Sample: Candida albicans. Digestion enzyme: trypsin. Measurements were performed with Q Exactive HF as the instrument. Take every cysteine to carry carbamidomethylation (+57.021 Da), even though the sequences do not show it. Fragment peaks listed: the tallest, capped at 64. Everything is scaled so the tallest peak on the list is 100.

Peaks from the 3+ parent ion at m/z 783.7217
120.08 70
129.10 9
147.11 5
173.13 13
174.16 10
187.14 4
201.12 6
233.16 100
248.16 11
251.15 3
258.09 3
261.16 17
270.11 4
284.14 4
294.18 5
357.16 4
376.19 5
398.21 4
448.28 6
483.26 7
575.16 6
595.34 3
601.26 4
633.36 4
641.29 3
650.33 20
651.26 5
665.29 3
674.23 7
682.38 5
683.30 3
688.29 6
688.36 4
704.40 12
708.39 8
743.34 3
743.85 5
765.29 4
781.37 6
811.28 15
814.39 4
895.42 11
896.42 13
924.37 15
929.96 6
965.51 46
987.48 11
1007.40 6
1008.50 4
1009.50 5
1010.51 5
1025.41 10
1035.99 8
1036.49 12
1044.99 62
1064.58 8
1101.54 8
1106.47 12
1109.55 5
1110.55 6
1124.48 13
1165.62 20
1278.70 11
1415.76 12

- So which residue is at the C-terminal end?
  Lysine, symbol K.

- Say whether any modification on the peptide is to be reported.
  None to report.

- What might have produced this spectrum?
  FIDDDDNVHLTVPWSFSITK
Confidence: confident

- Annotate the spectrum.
  120.08 = imm F, 129.10 = y1-H2O, 147.11 = y1, 173.13 = int. TV-CO, 201.12 = int. TV, 233.16 = a2, 248.16 = y2, 251.15 = int. HL, 261.16 = b2, 284.14 = int. PW, 376.19 = b3, 448.28 = y4, 483.26 = y8 2+, 595.34 = y5, 682.38 = y6, 708.39 = y12 2+, 929.96 = y16 2+, 965.51 = y8, 987.48 = y17 2+, 1035.99 = y18-H2O 2+, 1036.49 = y18-H2O 2+ isotope, 1044.99 = y18 2+, 1064.58 = y9, 1101.54 = y19 2+, 1165.62 = y10, 1278.70 = y11, 1415.76 = y12

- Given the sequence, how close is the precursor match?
  A theoretical m/z of 783.7181 puts the error at +4.6 ppm.

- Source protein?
  Rho GDP-dissociation inhibitor (RDI1, Q5AND4), residues 184 to 203.

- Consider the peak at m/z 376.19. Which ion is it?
  The annotation at m/z 376.19 is b3, which stands for the first 3 residues (FID), charge 1+.